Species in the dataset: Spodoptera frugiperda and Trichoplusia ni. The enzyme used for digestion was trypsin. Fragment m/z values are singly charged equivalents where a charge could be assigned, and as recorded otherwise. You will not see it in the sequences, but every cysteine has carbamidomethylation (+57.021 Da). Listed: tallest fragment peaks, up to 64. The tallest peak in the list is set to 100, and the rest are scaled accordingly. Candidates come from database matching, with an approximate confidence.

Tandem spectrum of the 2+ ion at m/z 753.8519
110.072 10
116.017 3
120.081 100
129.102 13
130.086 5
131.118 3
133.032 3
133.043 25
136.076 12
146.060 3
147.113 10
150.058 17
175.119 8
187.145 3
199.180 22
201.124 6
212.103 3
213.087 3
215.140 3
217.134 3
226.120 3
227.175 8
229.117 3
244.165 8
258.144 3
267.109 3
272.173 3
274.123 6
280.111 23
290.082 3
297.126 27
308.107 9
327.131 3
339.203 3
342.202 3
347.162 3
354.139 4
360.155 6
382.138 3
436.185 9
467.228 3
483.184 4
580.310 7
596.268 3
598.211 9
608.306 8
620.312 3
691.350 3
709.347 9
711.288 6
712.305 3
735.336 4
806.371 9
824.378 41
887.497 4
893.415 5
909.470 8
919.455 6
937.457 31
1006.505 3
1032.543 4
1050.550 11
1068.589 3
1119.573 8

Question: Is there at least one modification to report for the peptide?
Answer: Modifications to report: none.

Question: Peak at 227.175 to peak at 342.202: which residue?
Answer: With a residue mass of 115.027, aspartate (D) matches the gap of 115.027.

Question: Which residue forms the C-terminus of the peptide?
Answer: M (methionine).

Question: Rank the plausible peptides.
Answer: IIDEHTDILCFM
Probability: 99%

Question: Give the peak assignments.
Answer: 150.058 y1, 297.126 y2, 227.175 b2, 342.202 b3, 608.306 b5, 709.347 b6, 824.378 b7, 937.457 b8, 1050.550 b9, 806.371 b7-H2O, 919.455 b8-H2O, 1032.543 b9-H2O, 199.180 a2, 580.310 a5, 909.470 a8, 201.124 internal-ID-CO, 229.117 internal-ID, 267.109 internal-EH, 274.123 internal-LC, 280.111 internal-CF-CO, 308.107 internal-CF, 354.139 internal-HTD, 382.138 internal-DEH, 467.228 internal-HTDI, 483.184 internal-DEHT, 110.072 imm(H), 120.081 imm(F), 133.043 imm(C(cam))